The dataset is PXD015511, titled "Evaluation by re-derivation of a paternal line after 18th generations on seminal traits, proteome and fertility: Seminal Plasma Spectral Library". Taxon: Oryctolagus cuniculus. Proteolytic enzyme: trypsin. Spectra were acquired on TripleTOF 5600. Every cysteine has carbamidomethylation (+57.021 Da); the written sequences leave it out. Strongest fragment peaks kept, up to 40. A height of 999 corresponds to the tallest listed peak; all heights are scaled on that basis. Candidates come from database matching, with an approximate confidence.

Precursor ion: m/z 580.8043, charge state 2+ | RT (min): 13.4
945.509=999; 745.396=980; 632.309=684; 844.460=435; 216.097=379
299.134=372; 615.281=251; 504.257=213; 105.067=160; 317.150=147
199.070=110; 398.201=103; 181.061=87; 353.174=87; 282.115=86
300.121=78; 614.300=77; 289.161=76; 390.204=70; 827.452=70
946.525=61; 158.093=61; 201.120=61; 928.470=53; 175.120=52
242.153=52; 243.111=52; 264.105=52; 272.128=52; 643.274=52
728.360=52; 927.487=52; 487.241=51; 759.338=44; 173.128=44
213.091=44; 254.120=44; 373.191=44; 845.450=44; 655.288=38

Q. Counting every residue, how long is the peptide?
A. 11 residues long.

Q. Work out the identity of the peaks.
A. y1-NH3 = 158.093, y1 = 175.120, b2-NH3 = 199.070, b2 = 216.097, int(QN) = 243.111, y3 = 289.161, b3-H2O = 299.134, b3-NH3 = 300.121, b3 = 317.150, y4 = 390.204, b4-H2O = 398.201, y5 = 504.257, y6-H2O = 614.300, y6-NH3 = 615.281, y6 = 632.309, y7-NH3 = 728.360, y7 = 745.396, y8 = 844.460, y9-H2O = 927.487, y9-NH3 = 928.470, y9 = 945.509

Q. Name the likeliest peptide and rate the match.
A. {"SQTVLQNTGGR": "99%"}

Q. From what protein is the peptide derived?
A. Serotransferrin (TF, P19134), residues 551 to 561; it is shared, with other genes numbering 1.